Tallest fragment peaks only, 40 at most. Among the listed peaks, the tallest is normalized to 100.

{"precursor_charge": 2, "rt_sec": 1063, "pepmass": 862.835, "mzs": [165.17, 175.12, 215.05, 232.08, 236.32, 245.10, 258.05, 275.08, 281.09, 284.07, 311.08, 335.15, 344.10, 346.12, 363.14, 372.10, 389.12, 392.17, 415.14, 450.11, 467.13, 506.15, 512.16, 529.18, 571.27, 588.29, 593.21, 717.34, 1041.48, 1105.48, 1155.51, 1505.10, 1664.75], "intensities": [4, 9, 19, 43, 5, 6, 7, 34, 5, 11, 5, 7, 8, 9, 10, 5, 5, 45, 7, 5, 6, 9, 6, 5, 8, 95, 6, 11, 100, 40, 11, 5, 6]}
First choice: AC[+57.0215]NC[+57.0215]NPM[+15.9949]GSEPVGC[+57.0215]R
Confidence in the match: 0.99
Alternatives: -
PTMs: carbamidomethylation on C2, carbamidomethylation on C4, oxidation on M7 and carbamidomethylation on C14
Calculated monoisotopic mass: 1723.6535 Da
Precursor neutral mass: 1723.655 Da
Annotation: 175.12 (y1) | 232.08 (b2) | 245.10 (int(PM[+15.9949])) | 275.08 (int(C[+57.0215]N)) | 335.15 (y2) | 346.12 (b3) | 389.12 (int(NC[+57.0215]N)) | 392.17 (y3) | 506.15 (b4) | 571.27 (y5-NH3) | 588.29 (y5) | 717.34 (y6) | 1041.48 (y10-CH4SO) | 1105.48 (y10) | 1155.51 (y11-CH4SO)

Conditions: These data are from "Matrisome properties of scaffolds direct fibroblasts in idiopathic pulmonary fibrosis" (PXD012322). Species sampled: Homo sapiens. Experimental condition: clinical group: healthy. Digest: trypsin. Run on Q Exactive, fragmented with HCD.